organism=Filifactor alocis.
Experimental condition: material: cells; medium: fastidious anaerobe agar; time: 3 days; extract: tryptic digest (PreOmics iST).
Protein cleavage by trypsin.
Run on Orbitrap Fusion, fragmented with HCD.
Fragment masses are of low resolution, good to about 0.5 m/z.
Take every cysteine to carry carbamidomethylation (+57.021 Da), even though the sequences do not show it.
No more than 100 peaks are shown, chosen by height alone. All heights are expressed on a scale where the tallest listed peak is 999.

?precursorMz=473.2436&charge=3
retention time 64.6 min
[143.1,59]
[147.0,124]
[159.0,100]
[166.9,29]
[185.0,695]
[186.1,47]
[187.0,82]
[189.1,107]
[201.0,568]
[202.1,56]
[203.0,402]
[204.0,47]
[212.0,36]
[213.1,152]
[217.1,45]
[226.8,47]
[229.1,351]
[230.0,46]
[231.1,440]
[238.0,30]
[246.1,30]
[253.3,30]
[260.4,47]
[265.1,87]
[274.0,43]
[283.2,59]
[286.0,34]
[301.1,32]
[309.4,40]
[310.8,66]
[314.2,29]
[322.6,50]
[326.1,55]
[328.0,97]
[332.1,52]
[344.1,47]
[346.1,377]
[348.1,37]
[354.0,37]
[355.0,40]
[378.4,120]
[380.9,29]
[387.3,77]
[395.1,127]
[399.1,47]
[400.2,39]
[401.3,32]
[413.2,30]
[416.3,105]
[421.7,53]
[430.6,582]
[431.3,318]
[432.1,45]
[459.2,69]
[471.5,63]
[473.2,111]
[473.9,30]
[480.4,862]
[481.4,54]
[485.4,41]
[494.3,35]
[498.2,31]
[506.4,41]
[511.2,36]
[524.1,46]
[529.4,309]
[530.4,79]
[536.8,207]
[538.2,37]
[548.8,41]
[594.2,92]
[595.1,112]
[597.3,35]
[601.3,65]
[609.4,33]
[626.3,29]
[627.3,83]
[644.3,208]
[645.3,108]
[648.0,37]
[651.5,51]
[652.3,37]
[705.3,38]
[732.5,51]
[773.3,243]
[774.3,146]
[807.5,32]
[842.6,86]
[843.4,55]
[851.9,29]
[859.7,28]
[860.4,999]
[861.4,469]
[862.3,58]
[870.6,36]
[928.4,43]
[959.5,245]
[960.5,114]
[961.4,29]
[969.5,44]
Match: DDDIVSEDLRLK
Match confidence: secure, 99%
Modifications: none | Chemical formula: C59H100N16O24 | Monoisotopic mass: 1416.7096 Da | Order not shown by the fragments: R10-L11
Fragment annotation:
m/z 147.0: y1
m/z 203.0: a2
m/z 213.1: b2-H2O
m/z 231.1: b2
m/z 265.1: y4(2+)
m/z 328.0: b3-H2O
m/z 346.1: b3
m/z 416.3: y3
m/z 430.6: y7(2+)
m/z 459.2: b4
m/z 480.4: y8(2+)
m/z 529.4: y4
m/z 530.4: y4+i
m/z 536.8: y9(2+)
m/z 594.2: y10(2+)
m/z 644.3: y5
m/z 773.3: y6
m/z 860.4: y7
m/z 861.4: y7+i
m/z 959.5: y8
m/z 960.5: y8+i